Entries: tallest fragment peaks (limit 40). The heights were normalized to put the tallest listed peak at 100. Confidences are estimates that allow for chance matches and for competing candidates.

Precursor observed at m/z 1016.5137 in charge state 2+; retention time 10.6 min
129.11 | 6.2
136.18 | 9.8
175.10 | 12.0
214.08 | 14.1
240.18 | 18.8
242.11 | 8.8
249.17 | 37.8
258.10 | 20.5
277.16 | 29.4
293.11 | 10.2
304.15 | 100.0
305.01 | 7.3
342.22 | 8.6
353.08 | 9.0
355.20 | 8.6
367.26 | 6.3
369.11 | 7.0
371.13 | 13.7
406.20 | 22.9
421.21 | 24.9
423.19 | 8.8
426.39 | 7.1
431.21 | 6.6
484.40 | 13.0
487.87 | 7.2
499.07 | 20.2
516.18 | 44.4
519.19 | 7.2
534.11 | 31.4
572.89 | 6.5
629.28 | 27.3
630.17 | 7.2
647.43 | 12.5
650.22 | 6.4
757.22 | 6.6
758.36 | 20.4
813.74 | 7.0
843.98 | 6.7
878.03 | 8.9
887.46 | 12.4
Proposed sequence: LYEQLLQKEEELPDER
Conf.: 99%
Alternative assignments: -
Theoretical neutral mass: 2031.0161 Da; Precursor mass error: -1.6 ppm; Intensity explained: 57%; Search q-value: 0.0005
Fragment matches: Imm-Y (136.18); y1 (175.10); a2 (249.17); b2 (277.16); y2 (304.15); b3 (406.20); y4 (516.18); b4 (534.11); y9^2 (572.89); y5 or b5-H2O (629.28); b5 (647.43); y6 (758.36); y7 (887.46)

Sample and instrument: Cleavage enzyme: trypsin. The instrument in this experiment was Orbitrap Fusion Lumos. Fragments were measured at unit resolution, so match them within 0.5 m/z.